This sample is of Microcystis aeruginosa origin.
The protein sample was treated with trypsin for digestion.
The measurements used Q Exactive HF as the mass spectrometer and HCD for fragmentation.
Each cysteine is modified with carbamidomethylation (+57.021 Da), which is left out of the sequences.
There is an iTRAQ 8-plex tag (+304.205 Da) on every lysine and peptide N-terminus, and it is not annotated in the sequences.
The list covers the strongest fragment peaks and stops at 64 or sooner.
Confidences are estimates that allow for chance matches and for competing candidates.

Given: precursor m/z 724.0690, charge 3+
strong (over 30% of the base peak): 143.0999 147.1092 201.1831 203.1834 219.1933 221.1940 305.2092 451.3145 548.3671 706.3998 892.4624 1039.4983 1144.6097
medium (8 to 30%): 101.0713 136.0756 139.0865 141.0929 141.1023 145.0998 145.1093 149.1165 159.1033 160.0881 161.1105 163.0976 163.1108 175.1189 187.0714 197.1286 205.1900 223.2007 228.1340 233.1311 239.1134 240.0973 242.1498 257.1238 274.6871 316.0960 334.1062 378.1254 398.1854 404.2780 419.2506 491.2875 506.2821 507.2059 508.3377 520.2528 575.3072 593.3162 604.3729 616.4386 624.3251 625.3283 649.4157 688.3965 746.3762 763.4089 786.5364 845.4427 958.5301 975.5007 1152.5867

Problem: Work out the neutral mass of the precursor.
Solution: In daltons, 2169.185, from (m/z − 1.00728) × 3.

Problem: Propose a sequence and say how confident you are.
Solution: NSSLGEM[+15.9949]IQQLTPK (very high, 99%)

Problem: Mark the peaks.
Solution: 548.3671 is y2; 451.3145 is y1; 892.4624 is b6; 1039.4983 is b7; 706.3998 is b4; 305.2092 is cleaved tag; 101.0713 is Imm-Q; 334.1062 is int GEM[+15.9949]; 274.6871 is y2^2; 419.2506 is b1; 649.4157 is y3; 593.3162 is b3; 975.5007 is b7-CH4SO; 1152.5867 is b8; 316.0960 is int GEM[+15.9949]-H2O; 506.2821 is b2; 575.3072 is b3-H2O

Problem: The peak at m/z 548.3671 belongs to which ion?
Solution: The ion observed at m/z 548.3671 is y2. It represents the last 2 residues (PK), charge 1+.